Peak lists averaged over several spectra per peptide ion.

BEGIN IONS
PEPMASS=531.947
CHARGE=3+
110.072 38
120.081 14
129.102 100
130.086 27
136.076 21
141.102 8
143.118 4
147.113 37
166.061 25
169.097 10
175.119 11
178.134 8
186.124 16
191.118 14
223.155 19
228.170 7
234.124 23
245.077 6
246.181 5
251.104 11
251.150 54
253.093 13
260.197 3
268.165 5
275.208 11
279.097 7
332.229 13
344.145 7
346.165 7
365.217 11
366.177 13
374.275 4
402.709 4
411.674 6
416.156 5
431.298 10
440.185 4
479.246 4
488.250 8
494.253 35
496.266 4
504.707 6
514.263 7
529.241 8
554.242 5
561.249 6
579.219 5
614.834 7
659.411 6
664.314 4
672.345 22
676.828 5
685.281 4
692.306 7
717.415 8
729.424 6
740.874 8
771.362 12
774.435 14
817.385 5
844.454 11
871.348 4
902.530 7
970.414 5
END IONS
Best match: LHDYYKDE(cam)VVKK (low, 50%); or LHDYYKDEVVK(cam)K (low, 45%)
The site of the modification is ambiguous.
Protein's organism: Escherichia coli
Labelled peaks (top candidate):
  110.072 imm H
  129.102 y(1)-H2O
  130.086 y(1)-NH3
  136.076 imm Y
  147.113 y(1)
  223.155 a(2)
  251.150 b(2)
  275.208 y(2)
  366.177 b(3)
  374.275 y(3)
  416.156 internal HDY
  494.253 y(11)³⁺
  529.241 b(4)
  561.249 b(8)²⁺
  579.219 internal HDYY
  614.834 y(9)²⁺
  659.411 y(5)
  664.314 a(5)
  672.345 y(10)²⁺
  692.306 b(5)
  740.874 y(11)²⁺
  774.435 y(6)
  902.530 y(7)

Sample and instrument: The sample comes from Escherichia coli. The fragmentation method was HCD.